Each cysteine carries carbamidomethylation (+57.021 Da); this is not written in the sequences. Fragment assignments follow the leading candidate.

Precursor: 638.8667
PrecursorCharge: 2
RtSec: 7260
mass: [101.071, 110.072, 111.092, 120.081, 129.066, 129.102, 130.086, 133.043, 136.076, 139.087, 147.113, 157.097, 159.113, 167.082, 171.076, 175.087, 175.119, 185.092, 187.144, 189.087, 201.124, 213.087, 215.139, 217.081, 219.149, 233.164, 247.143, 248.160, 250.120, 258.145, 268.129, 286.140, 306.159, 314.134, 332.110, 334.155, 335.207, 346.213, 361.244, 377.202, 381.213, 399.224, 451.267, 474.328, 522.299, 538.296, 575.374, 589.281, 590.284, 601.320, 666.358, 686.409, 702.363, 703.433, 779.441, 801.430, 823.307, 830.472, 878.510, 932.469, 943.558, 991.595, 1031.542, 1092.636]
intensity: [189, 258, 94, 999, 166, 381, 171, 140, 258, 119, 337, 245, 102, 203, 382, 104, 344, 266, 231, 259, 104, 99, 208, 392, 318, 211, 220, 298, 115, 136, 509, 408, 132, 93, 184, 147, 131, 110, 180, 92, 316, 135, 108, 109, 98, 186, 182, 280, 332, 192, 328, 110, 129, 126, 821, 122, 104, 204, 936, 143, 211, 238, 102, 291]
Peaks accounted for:
| m/z | ion |
|---|---|
| 175.119 | y1 +R |
| 451.267 | y3 +YL |
| 538.296 | y4 +S |
| 666.358 | y5 +Q |
| 779.441 | y6 +I |
| 878.510 | y7 +V |
| 991.595 | y8 +I |
| 1092.636 | y9 +T |
| 185.092 | b2 +[+42.0106]-AA |
| 286.140 | b3 +T |
| 399.224 | b4 +I |
| 167.082 | b2-H2O |
| 268.129 | b3-H2O |
| 381.213 | b4-H2O |
| 157.097 | a2 |
| 258.145 | a3 |
| 101.071 | immonium Q |
| 136.076 | immonium Y |
Top hit: [+42.0106]-AATIVIQSYLR
Reliability: probable
Source protein: Unconventional myosin-Va (Myo5a, Q99104)
Position in protein: 839-849
Taxon: Mus musculus
Observed mass: 1275.719 Da
Order not shown by the fragments: A1-A2, Y9-L10

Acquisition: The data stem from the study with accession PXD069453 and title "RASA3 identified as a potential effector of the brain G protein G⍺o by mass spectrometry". Organism: Mus musculus. Experimental condition: material: whole brain lysate immunoprecipitate; treatment: anti-Gαo IP, GDP; dose: 100 µM nucleotide; extract: gel plug in-gel tryptic digest. The peptides come from proteins digested with trypsin. For these measurements the instrument was Q Exactive Plus.